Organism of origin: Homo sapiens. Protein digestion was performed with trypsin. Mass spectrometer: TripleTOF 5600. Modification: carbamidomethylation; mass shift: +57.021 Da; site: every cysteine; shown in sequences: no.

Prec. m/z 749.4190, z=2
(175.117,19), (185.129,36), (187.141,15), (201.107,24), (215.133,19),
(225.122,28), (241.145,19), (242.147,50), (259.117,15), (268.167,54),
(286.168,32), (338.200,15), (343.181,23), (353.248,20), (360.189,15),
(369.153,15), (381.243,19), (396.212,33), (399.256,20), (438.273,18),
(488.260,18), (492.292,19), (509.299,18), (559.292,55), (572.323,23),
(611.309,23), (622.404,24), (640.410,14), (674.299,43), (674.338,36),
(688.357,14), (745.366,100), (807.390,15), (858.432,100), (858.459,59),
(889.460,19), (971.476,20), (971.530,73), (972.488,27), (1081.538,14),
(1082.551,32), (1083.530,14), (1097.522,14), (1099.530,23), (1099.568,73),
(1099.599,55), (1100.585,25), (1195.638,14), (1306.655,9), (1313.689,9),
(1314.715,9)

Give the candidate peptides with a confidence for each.
ALTIQLLADAQQGR
How sure: 99%

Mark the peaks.
175.12 y1 | 185.13 b2 | 268.17 b3-H2O | 381.24 b4-H2O | 399.26 b4 | 488.26 y4 | 509.30 b5-H2O | 559.29 y5 | 622.40 b6-H2O | 640.41 b6 | 745.37 y7 | 858.43 y8 | 971.53 y9 | 1082.55 y10-NH3 | 1099.60 y10 | 1195.64 y11-NH3

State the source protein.
E3 ubiquitin-protein ligase TRIM71 (TRIM71, Q2Q1W2), residues 323 to 336.

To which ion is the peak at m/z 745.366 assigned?
The ion at m/z 745.366 is y7, corresponding to the last 7 residues (ADAQQGR), charge 1+.

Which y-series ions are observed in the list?
y1, y4, y5, y7, y8, y9 and y10.